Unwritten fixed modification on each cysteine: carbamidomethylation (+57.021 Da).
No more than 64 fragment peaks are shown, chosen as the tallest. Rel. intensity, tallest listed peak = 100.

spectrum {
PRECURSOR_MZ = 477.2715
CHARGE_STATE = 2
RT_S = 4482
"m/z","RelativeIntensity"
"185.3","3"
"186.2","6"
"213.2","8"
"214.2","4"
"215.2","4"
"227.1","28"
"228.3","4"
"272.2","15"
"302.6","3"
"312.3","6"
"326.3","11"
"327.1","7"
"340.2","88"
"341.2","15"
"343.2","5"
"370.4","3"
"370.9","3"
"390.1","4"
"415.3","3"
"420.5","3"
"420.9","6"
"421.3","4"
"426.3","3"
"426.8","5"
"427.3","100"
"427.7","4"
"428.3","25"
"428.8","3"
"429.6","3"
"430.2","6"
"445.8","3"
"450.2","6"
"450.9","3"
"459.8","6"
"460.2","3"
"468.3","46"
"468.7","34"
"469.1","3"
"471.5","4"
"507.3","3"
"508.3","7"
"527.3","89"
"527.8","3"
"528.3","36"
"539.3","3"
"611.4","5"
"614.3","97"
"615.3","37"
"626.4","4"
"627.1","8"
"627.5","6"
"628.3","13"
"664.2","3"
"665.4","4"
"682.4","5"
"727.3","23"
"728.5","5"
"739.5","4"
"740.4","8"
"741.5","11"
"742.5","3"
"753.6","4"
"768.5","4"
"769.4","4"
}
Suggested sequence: [Acetyl]-ALLSPSAPR [99%]
PTMs: acetylation on the N-terminus | Share of listed intensity explained: 64% | Cleavages seen: 6 of 8 | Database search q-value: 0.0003 | Protein: Ion transport domain-containing protein (AB1Y20_002365, A0AB34J8Y3) | Location: 2-10 | Species: Prymnesium parvum | Neutral mass: 952.528 Da
Fragment matches:
  272.2 y2
  343.2 y3
  430.2 y4
  527.3 y5
  614.3 y6
  727.3 y7
  227.1 b2
  340.2 b3
  427.3 b4
  611.4 b6
  682.4 b7
  326.3 y3-NH3
  312.3 a3
  468.3 parent-H2O²⁺
  615.3 y6+i

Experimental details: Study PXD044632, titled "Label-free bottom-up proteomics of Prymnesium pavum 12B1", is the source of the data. Organism: Prymnesium parvum. Experimental condition: strain: 12B1; material: lyophilized cell pellet; extract: tryptic peptides (urea/SDS lysate). Protease: trypsin. These are CID spectra acquired on Orbitrap Fusion. Low-resolution MS/MS; allow 0.5 m/z on fragment masses.